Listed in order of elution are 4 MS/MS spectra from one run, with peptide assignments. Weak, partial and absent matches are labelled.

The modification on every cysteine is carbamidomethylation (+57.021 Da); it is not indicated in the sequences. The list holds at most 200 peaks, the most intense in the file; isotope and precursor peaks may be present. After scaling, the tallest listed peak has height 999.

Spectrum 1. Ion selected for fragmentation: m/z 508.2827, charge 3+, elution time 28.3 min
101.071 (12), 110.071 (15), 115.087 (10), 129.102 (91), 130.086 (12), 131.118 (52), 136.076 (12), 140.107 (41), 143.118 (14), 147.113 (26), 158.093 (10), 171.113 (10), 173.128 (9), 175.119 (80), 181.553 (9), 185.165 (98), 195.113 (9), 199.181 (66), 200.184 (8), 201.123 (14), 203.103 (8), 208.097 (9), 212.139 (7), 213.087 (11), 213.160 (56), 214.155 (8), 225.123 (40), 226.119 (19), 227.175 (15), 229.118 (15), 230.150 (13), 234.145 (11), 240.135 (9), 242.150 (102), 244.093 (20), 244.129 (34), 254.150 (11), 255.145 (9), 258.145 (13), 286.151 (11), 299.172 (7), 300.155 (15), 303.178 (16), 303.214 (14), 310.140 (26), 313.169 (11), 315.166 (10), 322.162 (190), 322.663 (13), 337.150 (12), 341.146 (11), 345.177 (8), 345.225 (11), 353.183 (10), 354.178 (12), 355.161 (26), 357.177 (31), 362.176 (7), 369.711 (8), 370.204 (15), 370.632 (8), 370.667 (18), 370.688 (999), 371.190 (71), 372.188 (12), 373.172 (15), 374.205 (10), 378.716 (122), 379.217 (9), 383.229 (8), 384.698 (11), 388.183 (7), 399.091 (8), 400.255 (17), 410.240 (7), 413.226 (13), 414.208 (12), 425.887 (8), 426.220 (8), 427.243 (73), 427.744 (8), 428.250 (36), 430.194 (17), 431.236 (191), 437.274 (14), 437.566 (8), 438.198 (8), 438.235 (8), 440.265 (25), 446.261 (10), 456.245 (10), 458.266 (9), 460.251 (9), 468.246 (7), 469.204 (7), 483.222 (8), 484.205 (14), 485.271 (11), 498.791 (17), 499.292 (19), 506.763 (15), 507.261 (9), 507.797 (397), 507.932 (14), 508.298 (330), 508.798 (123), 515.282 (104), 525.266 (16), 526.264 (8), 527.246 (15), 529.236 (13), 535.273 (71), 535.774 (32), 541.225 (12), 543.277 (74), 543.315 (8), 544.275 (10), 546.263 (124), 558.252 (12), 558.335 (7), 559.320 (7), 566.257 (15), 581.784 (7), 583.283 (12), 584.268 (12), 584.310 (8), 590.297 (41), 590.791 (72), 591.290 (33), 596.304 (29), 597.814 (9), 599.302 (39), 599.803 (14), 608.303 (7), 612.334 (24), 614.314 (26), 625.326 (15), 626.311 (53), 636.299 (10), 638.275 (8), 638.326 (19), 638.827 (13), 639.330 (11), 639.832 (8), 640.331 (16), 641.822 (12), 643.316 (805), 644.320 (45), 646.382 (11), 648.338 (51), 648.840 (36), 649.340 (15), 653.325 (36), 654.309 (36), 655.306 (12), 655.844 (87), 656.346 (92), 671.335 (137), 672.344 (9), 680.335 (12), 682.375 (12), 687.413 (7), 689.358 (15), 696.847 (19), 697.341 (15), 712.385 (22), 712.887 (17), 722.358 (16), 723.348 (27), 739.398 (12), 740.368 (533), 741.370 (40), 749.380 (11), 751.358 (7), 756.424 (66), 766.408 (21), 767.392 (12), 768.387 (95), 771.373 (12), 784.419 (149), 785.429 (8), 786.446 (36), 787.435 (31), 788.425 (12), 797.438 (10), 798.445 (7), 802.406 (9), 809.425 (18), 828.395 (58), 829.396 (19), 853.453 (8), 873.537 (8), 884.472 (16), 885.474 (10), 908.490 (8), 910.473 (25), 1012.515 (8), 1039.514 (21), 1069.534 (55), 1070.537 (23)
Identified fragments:
185.17	a2
656.35	y5
655.84	y11 2+
175.12	y1
590.79	y10-NH3 2+
535.27	y9 2+
828.40	y7
213.16	b2
1069.53	y9
590.30	y10-H2O 2+
599.30	y10 2+
591.29	y10-NH3 2+ M+1
535.77	y9 2+ M+1
1070.54	y9 M+1
712.39	y12 2+
829.40	y7 M+1
712.89	y12 2+ M+1
110.07	Imm-H
303.21	y2
599.80	y10 2+ M+1
437.27	b4-NH3
101.07	Imm-Q
771.37	y6
158.09	y1-NH3
1012.52	y8
437.57	y11 3+
Potential peptides: {"VLLQGK(+56.03)GDSEHKR": 0.35, "anything else": 0.65}

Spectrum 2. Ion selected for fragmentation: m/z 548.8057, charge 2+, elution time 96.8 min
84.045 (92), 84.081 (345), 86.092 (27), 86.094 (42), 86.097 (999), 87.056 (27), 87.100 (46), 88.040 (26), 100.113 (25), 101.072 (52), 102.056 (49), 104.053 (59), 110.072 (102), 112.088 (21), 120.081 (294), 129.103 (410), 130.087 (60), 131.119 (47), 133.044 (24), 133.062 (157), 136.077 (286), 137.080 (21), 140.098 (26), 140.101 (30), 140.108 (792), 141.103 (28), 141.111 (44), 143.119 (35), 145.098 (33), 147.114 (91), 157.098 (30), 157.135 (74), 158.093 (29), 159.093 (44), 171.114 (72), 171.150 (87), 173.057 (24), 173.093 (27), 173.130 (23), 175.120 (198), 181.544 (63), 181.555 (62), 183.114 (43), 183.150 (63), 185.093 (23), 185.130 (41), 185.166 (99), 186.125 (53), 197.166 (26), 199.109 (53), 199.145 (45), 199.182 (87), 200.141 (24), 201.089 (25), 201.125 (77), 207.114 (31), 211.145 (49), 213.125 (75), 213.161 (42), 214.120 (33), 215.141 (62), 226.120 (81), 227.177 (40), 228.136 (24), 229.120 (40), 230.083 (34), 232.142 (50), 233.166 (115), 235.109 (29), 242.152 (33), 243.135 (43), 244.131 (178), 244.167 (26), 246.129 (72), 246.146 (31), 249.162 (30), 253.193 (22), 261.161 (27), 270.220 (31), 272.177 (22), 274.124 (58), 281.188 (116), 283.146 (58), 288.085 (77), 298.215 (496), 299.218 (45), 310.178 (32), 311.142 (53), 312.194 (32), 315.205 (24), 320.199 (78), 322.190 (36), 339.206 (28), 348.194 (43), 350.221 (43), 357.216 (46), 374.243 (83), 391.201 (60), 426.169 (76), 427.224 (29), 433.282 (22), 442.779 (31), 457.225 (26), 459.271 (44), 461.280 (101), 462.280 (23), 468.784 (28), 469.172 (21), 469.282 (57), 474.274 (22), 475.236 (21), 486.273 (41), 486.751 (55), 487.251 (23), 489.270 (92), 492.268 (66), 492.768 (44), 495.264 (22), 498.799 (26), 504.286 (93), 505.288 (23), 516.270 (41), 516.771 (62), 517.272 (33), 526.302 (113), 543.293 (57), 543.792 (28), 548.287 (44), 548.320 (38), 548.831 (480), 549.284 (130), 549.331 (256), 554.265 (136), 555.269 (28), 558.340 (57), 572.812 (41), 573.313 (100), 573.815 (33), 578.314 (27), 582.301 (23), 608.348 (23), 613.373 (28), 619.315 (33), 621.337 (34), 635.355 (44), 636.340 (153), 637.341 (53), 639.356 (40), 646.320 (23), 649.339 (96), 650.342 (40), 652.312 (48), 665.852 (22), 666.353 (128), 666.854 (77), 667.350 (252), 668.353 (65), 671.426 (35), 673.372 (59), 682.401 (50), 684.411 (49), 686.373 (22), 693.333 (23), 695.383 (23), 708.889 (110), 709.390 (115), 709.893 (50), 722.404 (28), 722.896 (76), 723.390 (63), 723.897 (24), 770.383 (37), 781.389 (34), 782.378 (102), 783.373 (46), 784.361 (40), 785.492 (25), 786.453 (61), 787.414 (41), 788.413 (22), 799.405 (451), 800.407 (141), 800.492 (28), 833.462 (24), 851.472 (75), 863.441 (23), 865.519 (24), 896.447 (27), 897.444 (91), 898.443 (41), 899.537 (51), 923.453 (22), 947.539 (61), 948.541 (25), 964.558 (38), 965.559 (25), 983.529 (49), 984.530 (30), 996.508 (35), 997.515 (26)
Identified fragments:
86.10	Imm-L/I
298.22	b2
799.41	y6
84.08	Imm-K-NH3
120.08	Imm-F
136.08	Imm-Y
133.06	y1
636.34	y5
800.41	y6 M+1
554.27	internal-YFDK
281.19	b2-NH3
782.38	y6-NH3
461.28	b3
504.29	internal-FDKL
489.27	y4
374.24	y3
426.17	internal-YFD
851.47	b6
492.27	y7 2+
947.54	b7-NH3
391.20	y6-H2O 2+
637.34	y5 M+1
983.53	y7
357.22	y3-NH3
87.10	Imm-L/I M+1
299.22	b2 M+1
492.77	y7 2+ M+1
229.12	y2-NH3
964.56	b7
781.39	y6-H2O
619.32	y5-NH3
246.15	y2
270.22	a2
984.53	y7 M+1
555.27	internal-YFDK M+1
87.06	Imm-N
88.04	Imm-D
948.54	b7-NH3 M+1
965.56	b7 M+1
833.46	b6-H2O
228.14	y2-H2O
462.28	b3 M+1
505.29	internal-FDKL M+1
608.35	b4
495.26	internal-K(+56.03)YF
474.27	b7-NH3 2+
433.28	a3
137.08	Imm-Y M+1
Potential peptides: {"LK(+56.03)YFDKLN": 0.90}
Precursor mass error: +0.4 ppm; Source protein: Peroxiredoxin-4 (PRDX4, Q13162); Location: 264-271

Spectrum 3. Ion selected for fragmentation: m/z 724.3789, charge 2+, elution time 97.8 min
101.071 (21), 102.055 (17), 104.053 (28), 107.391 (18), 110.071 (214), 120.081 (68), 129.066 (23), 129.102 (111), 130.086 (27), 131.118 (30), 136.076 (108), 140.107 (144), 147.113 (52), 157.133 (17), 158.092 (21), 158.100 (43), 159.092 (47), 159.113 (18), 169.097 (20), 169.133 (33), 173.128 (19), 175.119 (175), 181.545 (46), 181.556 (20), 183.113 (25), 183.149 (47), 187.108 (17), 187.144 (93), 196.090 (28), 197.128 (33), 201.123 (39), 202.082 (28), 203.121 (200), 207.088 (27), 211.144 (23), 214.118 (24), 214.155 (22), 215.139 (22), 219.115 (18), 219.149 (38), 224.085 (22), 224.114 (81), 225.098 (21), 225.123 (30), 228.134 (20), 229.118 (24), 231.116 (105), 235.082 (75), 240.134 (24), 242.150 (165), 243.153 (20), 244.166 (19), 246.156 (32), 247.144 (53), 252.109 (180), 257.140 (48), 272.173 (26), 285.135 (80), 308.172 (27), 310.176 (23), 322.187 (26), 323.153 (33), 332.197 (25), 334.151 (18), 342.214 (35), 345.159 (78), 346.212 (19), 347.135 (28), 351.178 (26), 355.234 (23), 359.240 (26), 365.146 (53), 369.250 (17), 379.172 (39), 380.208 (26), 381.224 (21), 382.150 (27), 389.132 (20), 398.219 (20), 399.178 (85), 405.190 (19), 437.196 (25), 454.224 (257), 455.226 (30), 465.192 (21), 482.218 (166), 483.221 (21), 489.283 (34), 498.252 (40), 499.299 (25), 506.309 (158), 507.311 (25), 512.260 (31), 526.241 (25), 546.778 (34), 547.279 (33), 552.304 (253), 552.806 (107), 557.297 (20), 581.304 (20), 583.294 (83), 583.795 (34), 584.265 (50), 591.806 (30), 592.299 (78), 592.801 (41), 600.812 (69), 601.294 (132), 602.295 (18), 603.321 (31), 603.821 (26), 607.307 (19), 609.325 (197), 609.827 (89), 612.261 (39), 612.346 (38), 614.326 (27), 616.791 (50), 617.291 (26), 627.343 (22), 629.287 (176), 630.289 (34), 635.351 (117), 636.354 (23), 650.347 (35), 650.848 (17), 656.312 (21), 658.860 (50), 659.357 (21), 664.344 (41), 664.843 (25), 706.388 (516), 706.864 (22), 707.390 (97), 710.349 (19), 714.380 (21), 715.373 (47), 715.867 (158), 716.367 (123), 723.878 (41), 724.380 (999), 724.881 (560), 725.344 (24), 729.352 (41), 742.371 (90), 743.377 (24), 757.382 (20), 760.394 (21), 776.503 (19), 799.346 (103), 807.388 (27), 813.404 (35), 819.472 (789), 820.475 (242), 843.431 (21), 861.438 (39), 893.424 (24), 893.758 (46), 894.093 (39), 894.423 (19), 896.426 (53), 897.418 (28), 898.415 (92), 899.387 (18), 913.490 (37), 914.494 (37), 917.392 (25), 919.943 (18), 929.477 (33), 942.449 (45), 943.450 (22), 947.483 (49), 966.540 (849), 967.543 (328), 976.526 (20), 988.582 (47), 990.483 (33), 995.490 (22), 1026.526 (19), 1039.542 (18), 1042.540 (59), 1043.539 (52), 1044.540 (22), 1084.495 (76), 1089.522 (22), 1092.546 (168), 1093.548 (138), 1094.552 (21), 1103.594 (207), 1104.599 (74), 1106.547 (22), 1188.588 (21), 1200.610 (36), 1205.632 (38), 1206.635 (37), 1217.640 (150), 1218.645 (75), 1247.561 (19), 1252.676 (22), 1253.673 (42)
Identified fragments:
724.38	parent 2+
966.54	y7
819.47	y6
724.88	parent 2+ M+1
706.39	y5
967.54	y7 M+1
454.22	a4
552.30	y8 2+
820.48	y6 M+1
110.07	Imm-H
1103.59	y8
203.12	a2
609.33	y9 2+
252.11	internal-NH
629.29	b5
175.12	y1
482.22	b4
506.31	y3
715.87	parent-NH3 2+
1217.64	y9
601.29	a5
716.37	parent-NH3 2+ M+1
635.35	y4
552.81	y8 2+ M+1
231.12	b2
707.39	y5 M+1
742.37	b6
609.83	y9 2+ M+1
399.18	internal-NHF
224.11	internal-NH-CO
285.14	internal-HF
345.16	b3
1218.65	y9 M+1
1104.60	y8 M+1
600.81	y9-NH3 2+
120.08	Imm-F
658.86	y10 2+
257.14	internal-HF-CO
715.37	parent-H2O 2+
942.45	b8
612.26	b5-NH3
1200.61	y9-NH3
342.21	y2-NH3
813.40	b7
650.35	y10-NH3 2+
489.28	y3-NH3
630.29	b5 M+1
512.26	internal-NHFI
455.23	a4 M+1
104.05	Imm-M
359.24	y2
351.18	internal-VNH
507.31	y3 M+1
332.20	internal-FK(+56.03)
214.12	internal-VN
743.38	b6 M+1
636.35	y4 M+1
1089.52	b9
943.45	b8 M+1
659.36	y10 2+ M+1
483.22	b4 M+1
714.38	a6
158.09	y1-NH3
465.19	b4-NH3
398.22	internal-HFI
602.30	a5 M+1
650.85	y10-NH3 2+ M+1
102.06	Imm-E
Potential peptides: {"MVNHFIAEFK(+56.03)R": 0.90}
Precursor mass error: -0.7 ppm; Source protein: Heat shock cognate 71 kDa protein (HSPA8, P11142); Location: 237-247

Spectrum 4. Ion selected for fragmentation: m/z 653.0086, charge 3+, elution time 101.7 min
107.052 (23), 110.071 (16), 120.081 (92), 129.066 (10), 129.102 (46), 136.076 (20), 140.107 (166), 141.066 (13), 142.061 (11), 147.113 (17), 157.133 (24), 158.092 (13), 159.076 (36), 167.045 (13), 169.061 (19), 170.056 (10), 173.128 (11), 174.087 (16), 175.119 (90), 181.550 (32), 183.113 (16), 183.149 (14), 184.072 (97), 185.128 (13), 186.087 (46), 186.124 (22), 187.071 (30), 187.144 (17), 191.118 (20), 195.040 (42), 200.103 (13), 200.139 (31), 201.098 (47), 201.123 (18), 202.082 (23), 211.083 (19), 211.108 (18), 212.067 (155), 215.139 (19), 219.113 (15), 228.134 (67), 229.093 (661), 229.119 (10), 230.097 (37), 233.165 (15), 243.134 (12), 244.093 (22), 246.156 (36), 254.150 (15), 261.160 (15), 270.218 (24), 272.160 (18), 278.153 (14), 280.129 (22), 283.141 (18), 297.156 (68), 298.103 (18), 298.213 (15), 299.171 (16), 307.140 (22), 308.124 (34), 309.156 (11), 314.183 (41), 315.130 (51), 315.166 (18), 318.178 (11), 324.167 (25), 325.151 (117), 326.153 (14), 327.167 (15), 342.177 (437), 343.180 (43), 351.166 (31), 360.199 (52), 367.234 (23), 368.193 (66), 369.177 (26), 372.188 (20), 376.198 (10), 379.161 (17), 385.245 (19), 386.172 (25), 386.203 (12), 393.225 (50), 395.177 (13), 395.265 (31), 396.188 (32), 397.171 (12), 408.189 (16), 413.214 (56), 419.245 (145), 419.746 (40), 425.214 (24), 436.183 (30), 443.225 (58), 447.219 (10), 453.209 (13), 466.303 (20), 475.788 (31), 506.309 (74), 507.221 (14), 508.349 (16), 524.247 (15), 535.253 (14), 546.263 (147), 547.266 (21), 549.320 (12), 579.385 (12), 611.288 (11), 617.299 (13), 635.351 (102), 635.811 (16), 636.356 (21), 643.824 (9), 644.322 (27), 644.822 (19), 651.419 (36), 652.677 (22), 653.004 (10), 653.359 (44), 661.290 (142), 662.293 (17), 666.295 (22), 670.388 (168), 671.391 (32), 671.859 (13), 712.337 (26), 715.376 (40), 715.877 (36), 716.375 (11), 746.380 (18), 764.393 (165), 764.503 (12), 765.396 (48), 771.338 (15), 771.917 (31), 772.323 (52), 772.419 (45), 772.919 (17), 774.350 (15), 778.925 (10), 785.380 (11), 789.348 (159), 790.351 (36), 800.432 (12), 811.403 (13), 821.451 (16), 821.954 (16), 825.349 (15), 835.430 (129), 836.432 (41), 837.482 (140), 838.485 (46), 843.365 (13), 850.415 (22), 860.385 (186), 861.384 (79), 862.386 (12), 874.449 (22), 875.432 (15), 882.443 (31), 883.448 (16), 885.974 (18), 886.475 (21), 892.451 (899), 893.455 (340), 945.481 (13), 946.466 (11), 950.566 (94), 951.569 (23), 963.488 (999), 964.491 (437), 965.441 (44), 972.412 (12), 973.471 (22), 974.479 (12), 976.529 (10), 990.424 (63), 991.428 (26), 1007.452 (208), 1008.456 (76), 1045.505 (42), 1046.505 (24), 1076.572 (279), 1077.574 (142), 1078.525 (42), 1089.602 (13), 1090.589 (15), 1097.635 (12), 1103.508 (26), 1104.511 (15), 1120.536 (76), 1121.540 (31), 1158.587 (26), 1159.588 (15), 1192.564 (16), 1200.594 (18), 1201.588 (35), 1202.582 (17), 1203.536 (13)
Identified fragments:
1007.45	y9
860.39	y8
789.35	y7
546.26	y5
419.25	b8 2+
661.29	y6
837.48	b8
635.35	b7-H2O
950.57	b9
120.08	Imm-F
175.12	y1
861.38	y8 M+1
1008.46	y9 M+1
1120.54	y10
990.42	y9-NH3
443.23	b5
360.20	y3
772.32	y7-NH3
315.13	internal-AQD
838.49	b8 M+1
419.75	b8 2+ M+1
159.08	a2
790.35	y7 M+1
475.79	b9 2+
395.27	internal-PLK(+56.03)
1121.54	y10 M+1
187.07	b2
644.32	y11-NH3 2+
991.43	y9-NH3 M+1
1103.51	y10-NH3
386.17	y7-H2O 2+
425.21	b5-H2O
951.57	b9 M+1
244.09	b3
547.27	y5 M+1
886.48	y16 2+ M+1
636.36	b7-H2O M+1
466.30	internal-APLK(+56.03)
372.19	b4
169.06	b2-H2O
644.82	y11-NH3 2+ M+1
885.97	y16 2+
662.29	y6 M+1
508.35	internal-PLK(+56.03)I
771.34	y7-H2O
1104.51	y10-NH3 M+1
843.37	y8-NH3
158.09	y1-NH3
395.18	y7 2+
549.32	b10 2+
862.39	y8 M+2
1097.64	b10
318.18	b7-H2O 2+
643.82	y11-H2O 2+
Potential peptides: {"DAGKAPLK(+56.03)IFAQDGEGQR": 0.90}
Precursor mass error: -1.3 ppm; Source protein: Filamin-B (FLNB, O75369); Location: 674-691

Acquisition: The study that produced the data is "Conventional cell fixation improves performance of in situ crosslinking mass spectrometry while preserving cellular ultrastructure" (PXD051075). Species in the dataset: Escherichia coli and Homo sapiens. Experimental condition: strain: A549; material: cells; treatment: 4% formaldehyde fixation; dose: 1 mM labeling reagent; time: 30 min labeling; medium: Ham's F-12K with 10% FBS. Proteins were subjected to digestion with trypsin. Acquisition details: instrument Orbitrap Eclipse, fragmentation HCD.